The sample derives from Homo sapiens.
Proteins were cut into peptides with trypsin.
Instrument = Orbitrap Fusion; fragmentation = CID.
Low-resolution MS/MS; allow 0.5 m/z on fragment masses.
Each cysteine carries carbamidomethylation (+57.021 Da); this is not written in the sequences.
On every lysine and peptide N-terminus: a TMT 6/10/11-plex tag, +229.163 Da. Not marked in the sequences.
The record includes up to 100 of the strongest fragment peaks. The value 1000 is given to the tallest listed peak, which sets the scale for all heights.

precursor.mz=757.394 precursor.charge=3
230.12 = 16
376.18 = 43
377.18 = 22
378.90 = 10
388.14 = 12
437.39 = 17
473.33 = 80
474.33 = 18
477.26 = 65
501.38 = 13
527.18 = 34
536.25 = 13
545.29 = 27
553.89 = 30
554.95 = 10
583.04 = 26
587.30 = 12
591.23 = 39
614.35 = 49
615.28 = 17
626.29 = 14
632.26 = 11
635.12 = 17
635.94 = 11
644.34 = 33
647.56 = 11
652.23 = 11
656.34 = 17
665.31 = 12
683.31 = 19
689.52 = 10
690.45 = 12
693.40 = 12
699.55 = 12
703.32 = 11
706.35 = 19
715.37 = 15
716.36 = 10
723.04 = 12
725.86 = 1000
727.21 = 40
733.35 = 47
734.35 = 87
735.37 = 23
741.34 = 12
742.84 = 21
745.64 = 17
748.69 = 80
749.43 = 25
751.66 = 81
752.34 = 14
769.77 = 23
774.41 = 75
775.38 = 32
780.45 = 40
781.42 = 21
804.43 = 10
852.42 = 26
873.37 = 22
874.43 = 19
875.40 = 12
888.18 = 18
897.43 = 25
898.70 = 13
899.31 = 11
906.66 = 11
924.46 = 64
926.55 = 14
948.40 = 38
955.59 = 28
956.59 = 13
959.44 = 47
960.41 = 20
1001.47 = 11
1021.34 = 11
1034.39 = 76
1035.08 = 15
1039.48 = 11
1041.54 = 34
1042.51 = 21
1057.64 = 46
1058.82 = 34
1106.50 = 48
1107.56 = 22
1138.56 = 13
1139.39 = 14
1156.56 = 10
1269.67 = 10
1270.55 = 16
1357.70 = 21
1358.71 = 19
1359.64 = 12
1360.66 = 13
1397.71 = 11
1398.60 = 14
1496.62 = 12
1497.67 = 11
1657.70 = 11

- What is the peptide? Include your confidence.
  MLASTPEFYQVCHTK (prob. 99%)

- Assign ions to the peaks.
  376.18: y1, 477.26: y2, 527.18: b3-H2O, 545.29: b3, 553.89: b8^2, 583.04: y7^2, 614.35: y3, 615.28: y3+i, 733.35: b5, 751.66: precursor-H2O^3, 774.41: y4, 775.38: y4+i, 873.37: y5, 897.43: b13^2, 948.40: b14^2, 955.59: y14^2, 959.44: b7, 960.41: b7+i, 1106.50: b8, 1107.56: b8+i

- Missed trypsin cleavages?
  No missed cleavages.

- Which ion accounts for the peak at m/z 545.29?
  Ion: b3. m/z: 545.29. Corresponds to the first 3 residues (MLA), charge 1+.

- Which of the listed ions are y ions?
  y1, y2, y3, y4, y5, y7 and y14.